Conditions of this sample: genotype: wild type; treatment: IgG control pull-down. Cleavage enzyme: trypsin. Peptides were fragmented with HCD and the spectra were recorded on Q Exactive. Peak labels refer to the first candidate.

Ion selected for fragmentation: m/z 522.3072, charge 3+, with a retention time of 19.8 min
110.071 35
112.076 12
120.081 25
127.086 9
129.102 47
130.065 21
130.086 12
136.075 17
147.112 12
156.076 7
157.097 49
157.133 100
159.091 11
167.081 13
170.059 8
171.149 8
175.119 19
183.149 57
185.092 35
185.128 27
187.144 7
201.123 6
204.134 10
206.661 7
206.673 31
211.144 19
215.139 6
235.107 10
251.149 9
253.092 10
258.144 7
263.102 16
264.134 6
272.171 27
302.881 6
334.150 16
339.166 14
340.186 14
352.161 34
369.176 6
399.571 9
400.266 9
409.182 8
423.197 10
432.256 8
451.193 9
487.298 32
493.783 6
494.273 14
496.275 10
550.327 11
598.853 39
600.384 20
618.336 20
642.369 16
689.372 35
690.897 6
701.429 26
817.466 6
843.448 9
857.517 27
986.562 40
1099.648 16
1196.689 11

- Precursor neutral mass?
  The expression (m/z − 1.00728) × 3 evaluates to 1563.900 Da.

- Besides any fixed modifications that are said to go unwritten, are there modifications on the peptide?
  Yes. Modification entry: formylation on K8.

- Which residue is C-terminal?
  R (arginine).

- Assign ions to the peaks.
  175.119 → y1 +R
272.171 → y2 +P
400.266 → y3 +K
487.298 → y4 +S
600.384 → y5 +I
701.429 → y6 +T
857.517 → y7 +K(+27.99)
986.562 → y8 +E
493.783 → y8(2+)
1099.648 → y9 +I
550.327 → y9(2+)
1196.689 → y10 +P
598.853 → y10(2+)
642.369 → y11(2+) +S
690.897 → y12(2+) +P
185.128 → b2 +AL
157.133 → a2
340.186 → internal PIE
496.275 → internal PIEK(+27.99)

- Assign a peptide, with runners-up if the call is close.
  ALPSPIEK(+27.99)TISKPR (0.90)

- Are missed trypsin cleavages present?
  None present.

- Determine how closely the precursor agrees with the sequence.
  We calculate m/z 522.3068, so the error is +0.8 ppm.